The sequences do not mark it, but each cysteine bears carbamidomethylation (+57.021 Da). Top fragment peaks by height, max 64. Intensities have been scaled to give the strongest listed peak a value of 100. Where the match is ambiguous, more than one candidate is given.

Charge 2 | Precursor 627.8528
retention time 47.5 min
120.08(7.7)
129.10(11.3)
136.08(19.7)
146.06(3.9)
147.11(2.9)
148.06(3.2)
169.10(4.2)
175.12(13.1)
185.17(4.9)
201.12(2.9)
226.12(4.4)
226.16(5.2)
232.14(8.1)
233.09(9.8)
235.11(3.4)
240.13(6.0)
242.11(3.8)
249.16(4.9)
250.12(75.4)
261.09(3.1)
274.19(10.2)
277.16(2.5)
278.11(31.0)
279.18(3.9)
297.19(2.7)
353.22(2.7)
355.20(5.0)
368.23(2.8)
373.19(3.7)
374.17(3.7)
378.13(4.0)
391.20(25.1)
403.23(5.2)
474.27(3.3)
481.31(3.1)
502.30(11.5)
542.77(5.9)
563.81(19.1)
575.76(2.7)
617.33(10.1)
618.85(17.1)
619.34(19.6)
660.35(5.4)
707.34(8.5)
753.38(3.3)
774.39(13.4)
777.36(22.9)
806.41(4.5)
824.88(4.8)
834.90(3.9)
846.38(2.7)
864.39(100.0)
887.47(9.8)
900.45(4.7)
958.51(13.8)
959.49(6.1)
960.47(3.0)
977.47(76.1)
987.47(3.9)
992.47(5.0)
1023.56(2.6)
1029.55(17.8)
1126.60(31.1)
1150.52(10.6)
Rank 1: KPAAINWIEGR
ID confidence: secure, 99%
Modifications: none
Elemental formula: C57H91N17O15
Mass error: +2.4 ppm
Share of listed intensity explained: 27%
Order taken from the database: I8-E9
Peaks accounted for: y1 (175.12) | b2 (226.16) | y2 (232.14) | PAA internal (240.13) | b3-H2O (279.18) | b3 (297.19) | PAAI internal (353.22) | b4 (368.23) | y4 (474.27) | b5 (481.31) | y10^2 (563.81) | precursor-H2O^2 (618.85) | precursor-NH3^2 (619.34) | y5 (660.35) | y6 (774.39) | y7 (887.47) | y8 (958.51) | b9 (1023.56) | y9 (1029.55) | y10 (1126.60)
Further peaks fit a co-eluting peptide: NYLSCDVEVR (2+), giving y2 (274.19) | b2 (278.11) | b3 (391.20) | y3 (403.23) | y4 (502.30) | y5 (617.33) | y6 (777.36) | y7 (864.39) | y8 (977.47)

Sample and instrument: Taxonomy: Cricetulus griseus. Experimental condition: strain: CHO-K1GS (non-antibody producing); material: cell pellet; medium: CD FortiCHO with 4 mM L-glutamine; treatment: cycloheximide before harvest; dose: 100 µg/ml for 5 min; time: 96 h (exponential phase). Proteins were subjected to digestion with trypsin. How were the spectra acquired? On Orbitrap Eclipse, using HCD.